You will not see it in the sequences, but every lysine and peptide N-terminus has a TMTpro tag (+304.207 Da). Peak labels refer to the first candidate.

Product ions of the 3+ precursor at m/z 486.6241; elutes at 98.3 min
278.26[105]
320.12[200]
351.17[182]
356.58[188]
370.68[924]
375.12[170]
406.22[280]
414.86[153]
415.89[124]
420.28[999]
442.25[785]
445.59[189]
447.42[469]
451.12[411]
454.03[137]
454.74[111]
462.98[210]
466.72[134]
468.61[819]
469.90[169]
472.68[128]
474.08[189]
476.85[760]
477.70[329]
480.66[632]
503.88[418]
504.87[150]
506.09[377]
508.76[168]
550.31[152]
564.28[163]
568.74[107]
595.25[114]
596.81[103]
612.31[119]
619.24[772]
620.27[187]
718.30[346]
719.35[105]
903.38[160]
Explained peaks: 375.12 is y3 +SIR | 506.09 is y4 +M | 619.24 is y5 +I | 718.30 is y6 +V | 903.38 is y8 +GQ | 508.76 is y9(2+) +I | 442.25 is b1 +H | 278.26 is b2(2+) +I | 612.31 is b3 +G | 370.68 is b4(2+) +Q | 420.28 is b5(2+) +V | 476.85 is b6(2+) +I | 480.66 is precursor-H2O(3+) | 620.27 is y5 M+1 | 719.35 is y6 M+1
Leading candidate: HIGQVIMSIR
ID confidence: near certain, 99%
Modifications: only the fixed ones | Monoisotopic mass: 1456.8509 Da | Mass error: -0.3 ppm | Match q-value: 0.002 | Measured neutral mass: 1456.850 Da | Cleavage: one end was not made by the enzyme | Order taken from the database: S8-R10

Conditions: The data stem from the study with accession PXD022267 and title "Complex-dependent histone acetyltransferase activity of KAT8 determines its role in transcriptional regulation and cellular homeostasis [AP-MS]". Source species: Homo sapiens. Experimental condition: strain: THP-1; material: cells, anti-FLAG immunoprecipitate; treatment: anti-FLAG pull-down; mixed bait: parental, FLAG-KANSL2, FLAG-KANSL3, FLAG-KAT8. The protein sample was treated with trypsin for digestion. Spectra were acquired by CID fragmentation; the instrument was Orbitrap Fusion Lumos. Fragment tolerance: 0.5 m/z.